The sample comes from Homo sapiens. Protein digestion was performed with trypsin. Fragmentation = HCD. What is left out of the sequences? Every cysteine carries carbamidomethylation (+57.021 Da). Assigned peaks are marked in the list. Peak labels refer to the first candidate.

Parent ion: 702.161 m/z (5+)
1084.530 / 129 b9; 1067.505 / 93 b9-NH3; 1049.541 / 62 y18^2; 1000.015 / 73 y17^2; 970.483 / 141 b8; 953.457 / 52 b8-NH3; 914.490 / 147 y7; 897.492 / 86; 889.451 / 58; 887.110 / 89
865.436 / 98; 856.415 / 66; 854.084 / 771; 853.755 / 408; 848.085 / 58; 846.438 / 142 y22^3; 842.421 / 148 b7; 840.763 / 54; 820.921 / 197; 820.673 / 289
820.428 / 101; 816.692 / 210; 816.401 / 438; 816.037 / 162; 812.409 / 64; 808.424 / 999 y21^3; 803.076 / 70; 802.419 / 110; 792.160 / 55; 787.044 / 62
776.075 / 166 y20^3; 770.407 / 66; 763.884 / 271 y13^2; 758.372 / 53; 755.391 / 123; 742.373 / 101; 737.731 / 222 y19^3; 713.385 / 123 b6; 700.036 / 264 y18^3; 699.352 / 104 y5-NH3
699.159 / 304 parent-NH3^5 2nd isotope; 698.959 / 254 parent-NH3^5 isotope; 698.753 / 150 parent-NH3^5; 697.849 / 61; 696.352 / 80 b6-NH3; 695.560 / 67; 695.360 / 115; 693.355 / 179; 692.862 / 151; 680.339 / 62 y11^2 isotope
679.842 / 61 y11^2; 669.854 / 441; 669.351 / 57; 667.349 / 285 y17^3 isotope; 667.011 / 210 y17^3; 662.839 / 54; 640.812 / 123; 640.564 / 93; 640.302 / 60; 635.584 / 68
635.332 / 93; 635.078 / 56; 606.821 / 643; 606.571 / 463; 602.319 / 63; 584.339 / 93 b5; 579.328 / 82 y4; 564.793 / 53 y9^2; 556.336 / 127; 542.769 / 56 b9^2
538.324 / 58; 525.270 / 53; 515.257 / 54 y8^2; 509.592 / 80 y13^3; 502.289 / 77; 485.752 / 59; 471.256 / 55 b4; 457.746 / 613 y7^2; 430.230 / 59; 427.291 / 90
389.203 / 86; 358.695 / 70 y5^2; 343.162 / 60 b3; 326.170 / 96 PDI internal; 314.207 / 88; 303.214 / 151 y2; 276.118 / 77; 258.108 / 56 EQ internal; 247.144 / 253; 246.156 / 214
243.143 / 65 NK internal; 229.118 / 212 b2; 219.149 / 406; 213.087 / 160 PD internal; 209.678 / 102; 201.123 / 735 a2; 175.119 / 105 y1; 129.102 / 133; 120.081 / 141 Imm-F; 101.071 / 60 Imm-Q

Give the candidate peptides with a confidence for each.
1. DINKLEEQNPDIVSEKKPATEVDPTHFEKR - 99%

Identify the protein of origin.
Tyrosine-protein kinase JAK1 (JAK1, P23458), residues 844 to 873.

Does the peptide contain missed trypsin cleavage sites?
It contains 3, located after K4, K16 and K29.

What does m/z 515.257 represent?
That peak, m/z 515.257, is y8^2: the last 8 residues (DPTHFEKR), charge 2+.